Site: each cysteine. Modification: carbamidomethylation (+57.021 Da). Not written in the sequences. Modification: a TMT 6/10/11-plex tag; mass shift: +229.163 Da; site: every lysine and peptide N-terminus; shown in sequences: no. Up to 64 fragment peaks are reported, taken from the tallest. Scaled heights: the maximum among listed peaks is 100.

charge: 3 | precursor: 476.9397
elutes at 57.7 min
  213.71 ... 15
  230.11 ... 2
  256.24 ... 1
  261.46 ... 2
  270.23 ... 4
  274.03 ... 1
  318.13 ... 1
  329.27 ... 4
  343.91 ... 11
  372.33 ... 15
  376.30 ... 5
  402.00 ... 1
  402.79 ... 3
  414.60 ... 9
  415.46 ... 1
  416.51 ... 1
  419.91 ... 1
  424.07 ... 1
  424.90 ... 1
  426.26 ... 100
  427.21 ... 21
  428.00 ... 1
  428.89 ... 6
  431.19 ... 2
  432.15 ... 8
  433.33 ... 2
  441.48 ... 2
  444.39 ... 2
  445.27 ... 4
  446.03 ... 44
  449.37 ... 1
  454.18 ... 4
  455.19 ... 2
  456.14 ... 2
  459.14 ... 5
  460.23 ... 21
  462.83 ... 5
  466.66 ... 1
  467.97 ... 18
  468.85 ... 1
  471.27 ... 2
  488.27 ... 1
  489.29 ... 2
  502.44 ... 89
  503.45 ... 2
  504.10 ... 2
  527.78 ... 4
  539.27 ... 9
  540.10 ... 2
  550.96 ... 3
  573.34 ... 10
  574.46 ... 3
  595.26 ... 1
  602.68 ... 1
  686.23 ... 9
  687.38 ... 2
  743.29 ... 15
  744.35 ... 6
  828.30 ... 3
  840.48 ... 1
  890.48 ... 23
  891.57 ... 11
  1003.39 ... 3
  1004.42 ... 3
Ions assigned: y4++ 213.71, y5++ 270.23, y3 329.27, y6++ 343.91, y7++ or b5++ 372.33, y4 426.26, y4 isotope 427.21, y8++ 428.89, b6++ or a2 446.03, b7++ 502.44, y5 539.27, y5 isotope 540.10, b8++ 550.96, b3 573.34, b3 isotope 574.46, y6 or b4 686.23, y7 or b5 743.29, b6 890.48, b6 isotope 891.57, b7 1003.39
Shortlist:
1) EDVLGFLPGPR | 0.99
Modifications: only the fixed ones | Formula: C63[13C]4H106N15[15N]O18 | Calculated monoisotopic mass: 1427.7976 Da | Explained intensity: 73% | Protein: Paralemmin-3 (PALM3, A6NDB9) | Position in protein: 161-171 | Species: Homo sapiens | Precursor neutral mass: 1427.797 Da

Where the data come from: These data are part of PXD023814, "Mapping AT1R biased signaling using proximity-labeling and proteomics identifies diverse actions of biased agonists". Sample source (organism): Homo sapiens. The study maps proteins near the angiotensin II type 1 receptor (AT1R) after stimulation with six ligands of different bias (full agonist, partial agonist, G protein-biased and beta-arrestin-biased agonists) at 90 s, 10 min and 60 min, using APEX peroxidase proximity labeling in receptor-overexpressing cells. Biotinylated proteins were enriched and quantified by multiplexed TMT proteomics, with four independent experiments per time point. Conditions of this sample: material: cells (streptavidin-enriched proximity-labeled proteins); genotype: doxycycline-inducible AT1R-APEX overexpression; extract: biotin-streptavidin enrichment; method: TMT multiplexed labeling, Orbitrap. Protein cleavage by trypsin. Ions fragmented via CID. Fragment masses are of low resolution, good to about 0.5 m/z.